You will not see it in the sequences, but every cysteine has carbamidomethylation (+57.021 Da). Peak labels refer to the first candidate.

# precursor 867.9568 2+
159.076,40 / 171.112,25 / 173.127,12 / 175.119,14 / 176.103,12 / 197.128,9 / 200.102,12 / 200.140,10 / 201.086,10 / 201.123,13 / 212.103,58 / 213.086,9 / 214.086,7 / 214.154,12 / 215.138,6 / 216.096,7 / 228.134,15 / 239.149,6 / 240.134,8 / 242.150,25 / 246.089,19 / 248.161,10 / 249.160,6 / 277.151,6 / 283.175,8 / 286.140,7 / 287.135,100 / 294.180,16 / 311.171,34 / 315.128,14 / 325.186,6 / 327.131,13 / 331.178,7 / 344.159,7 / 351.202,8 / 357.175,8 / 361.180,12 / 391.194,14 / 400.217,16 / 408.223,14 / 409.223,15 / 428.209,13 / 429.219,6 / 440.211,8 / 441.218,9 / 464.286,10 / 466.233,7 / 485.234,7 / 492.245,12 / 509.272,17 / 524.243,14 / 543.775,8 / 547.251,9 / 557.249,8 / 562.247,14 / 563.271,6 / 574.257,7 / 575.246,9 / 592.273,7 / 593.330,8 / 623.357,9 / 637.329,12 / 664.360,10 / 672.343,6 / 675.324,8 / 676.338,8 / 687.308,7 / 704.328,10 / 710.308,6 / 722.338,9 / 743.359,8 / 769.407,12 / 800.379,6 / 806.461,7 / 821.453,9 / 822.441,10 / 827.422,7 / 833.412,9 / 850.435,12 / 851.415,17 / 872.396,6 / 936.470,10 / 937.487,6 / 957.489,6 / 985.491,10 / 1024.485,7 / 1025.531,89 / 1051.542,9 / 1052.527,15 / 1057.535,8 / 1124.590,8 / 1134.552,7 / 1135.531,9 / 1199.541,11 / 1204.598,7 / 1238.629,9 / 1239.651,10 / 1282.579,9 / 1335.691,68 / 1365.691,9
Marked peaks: 287.135 -> b3, 1025.531 -> y9, 1335.691 -> y12, 159.076 -> b2, 311.171 -> int. PNV, 509.272 -> int. PNVPT, 400.217 -> b4, 294.180 -> y2, 408.223 -> int. PNVP, 562.247 -> int. PTYAE, 664.360 -> y6, 464.286 -> y4, 1238.629 -> y11, 593.330 -> y5, 1124.590 -> y10, 351.202 -> y3, 827.422 -> y7, 277.151 -> y2-NH3, 325.186 -> int. LPN
Proposed peptide: SAQLPNVPTYAELGFK
Conf.: 0.99
Modifications: none
Formula: C80H123N19O24
Share of listed intensity explained: 36%
Bond coverage: 12 of 15
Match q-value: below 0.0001
Protein match: Extra-cytoplasmic Solute Receptor (bug, Q1LHJ6)
Protein positions: 226-241
Protein's organism: Cupriavidus metallidurans
Residues whose order the peaks leave open: S1-A2, P8-T9, F15-K16

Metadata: Biological source: Cupriavidus metallidurans CH34. Cleaved with trypsin. The peptide ions were fragmented by HCD; the mass spectrometer was Orbitrap Exploris 480.